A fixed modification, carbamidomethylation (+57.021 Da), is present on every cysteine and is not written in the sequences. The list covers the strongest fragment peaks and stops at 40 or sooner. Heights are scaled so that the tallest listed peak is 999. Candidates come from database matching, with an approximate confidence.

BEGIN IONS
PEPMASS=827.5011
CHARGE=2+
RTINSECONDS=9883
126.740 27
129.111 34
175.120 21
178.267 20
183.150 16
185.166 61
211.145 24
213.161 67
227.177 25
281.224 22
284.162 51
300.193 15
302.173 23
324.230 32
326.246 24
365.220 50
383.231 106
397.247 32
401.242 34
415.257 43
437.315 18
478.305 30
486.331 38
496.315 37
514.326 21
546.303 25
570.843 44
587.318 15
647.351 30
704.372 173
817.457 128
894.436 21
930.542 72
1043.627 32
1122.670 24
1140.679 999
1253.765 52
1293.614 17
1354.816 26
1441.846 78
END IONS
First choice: LVSTLPLLLGTGTGVGR
Certainty: 99%
Not ruled out: none close
Modifications: none
Molecular formula: C74H132N20O22
Precursor mass error: +3.1 ppm
From protein: Probable outer membrane protein (RHE_CH01812, Q2K981)
Measured neutral mass: 1652.988 Da
Residues whose order the peaks leave open: L1-V2, G12-G16
Fragment annotation: {"175.120": "y(1)", "546.303": "y(6)", "647.351": "y(7)", "704.372": "y(8)", "817.457": "y(9)", "930.542": "y(10)", "1043.627": "y(11)", "1140.679": "y(12)", "570.843": "y(12)^2+", "1253.765": "y(13)", "1354.816": "y(14)", "1441.846": "y(15)", "213.161": "b(2)", "300.193": "b(3)", "401.242": "b(4)", "514.326": "b(5)", "1122.670": "y(12)-H2O", "383.231": "b(4)-H2O", "496.315": "b(5)-H2O", "185.166": "a(2)", "486.331": "a(5)", "183.150": "internal LP-CO", "211.145": "internal LP", "227.177": "internal LL", "284.162": "internal STL-H2O", "302.173": "internal STL", "324.230": "internal LPL", "437.315": "internal LPLL"}

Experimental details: Species of origin: Rhizobium etli CFN 42. Comparative proteomics of Rhizobium etli CFN42 grown free-living for 6 h in ammonium-succinate minimal medium versus bacteroids isolated from Phaseolus vulgaris nodules at 18 days post-inoculation. Protein profiles were used to identify condition-specific isoenzymes and to infer transcriptional regulatory networks for each state. Sample details: strain: CFN42; material: bacteroids from root nodules; setting: symbiosis with Phaseolus vulgaris; time: 18 days post-inoculation. Digestion: trypsin. Tandem mass spectra were obtained on LTQ by means of HCD fragmentation.